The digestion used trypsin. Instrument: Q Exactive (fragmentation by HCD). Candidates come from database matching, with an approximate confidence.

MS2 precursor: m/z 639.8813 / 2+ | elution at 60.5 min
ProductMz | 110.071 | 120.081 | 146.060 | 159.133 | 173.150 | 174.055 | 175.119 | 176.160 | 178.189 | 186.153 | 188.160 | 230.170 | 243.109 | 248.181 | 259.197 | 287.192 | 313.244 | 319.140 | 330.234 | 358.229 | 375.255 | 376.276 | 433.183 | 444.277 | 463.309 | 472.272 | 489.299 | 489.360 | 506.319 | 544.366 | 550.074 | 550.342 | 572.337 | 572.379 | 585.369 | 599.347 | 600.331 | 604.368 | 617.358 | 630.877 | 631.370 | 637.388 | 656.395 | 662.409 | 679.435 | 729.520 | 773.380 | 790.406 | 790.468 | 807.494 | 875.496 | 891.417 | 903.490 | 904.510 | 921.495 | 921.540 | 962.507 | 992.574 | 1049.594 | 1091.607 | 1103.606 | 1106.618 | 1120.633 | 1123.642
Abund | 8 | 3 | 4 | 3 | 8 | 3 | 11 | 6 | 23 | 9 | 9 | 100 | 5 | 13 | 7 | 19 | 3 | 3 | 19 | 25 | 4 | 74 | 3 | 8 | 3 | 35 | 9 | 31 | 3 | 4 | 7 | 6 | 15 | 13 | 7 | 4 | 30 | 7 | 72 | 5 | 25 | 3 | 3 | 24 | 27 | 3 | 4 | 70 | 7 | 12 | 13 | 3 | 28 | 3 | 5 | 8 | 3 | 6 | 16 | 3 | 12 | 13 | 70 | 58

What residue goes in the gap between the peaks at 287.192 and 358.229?
They sit 71.037 apart, and that matches alanine (A) (residue mass 71.037).

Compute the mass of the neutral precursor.
First m/z − 1.00728, then × 2: 1277.748 Da.

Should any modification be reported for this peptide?
Yes. Modification entry: a TMT 6/10/11-plex tag on the N-terminus, oxidation to kynurenine on W5 and a TMT 6/10/11-plex tag on K7.

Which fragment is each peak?
376.276 y1; 489.360 y2; 679.435 y3; 807.494 y4; 921.540 y5; 992.574 y6; 287.192 b1; 358.229 b2; 472.272 b3; 600.331 b4; 790.406 b5; 903.490 b6; 662.409 y3-NH3; 790.468 y4-NH3; 904.510 y5-NH3; 773.380 b5-NH3; 259.197 a1; 330.234 a2; 444.277 a3; 572.337 a4; 875.496 a6; 630.877 prec-H2O^2+; 631.370 prec-NH3^2+; 243.109 internal-NQ; 319.140 internal-QW[+3.9949]; 433.183 internal-NQW[+3.9949]; 230.170 cleaved tag

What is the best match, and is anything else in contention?
[+229.1629]-GANQW[+3.9949]IK[+229.1629] (highly likely)

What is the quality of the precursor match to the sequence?
The calculated value is m/z 639.8822, and the resulting error is -1.3 ppm.

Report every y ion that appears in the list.
y1, y2, y3, y4, y5 and y6.

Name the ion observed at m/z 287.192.
mz=287.192; ion=b1; description=the first residue (G), charge 1+

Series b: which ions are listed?
b1, b2, b3, b4, b5 and b6.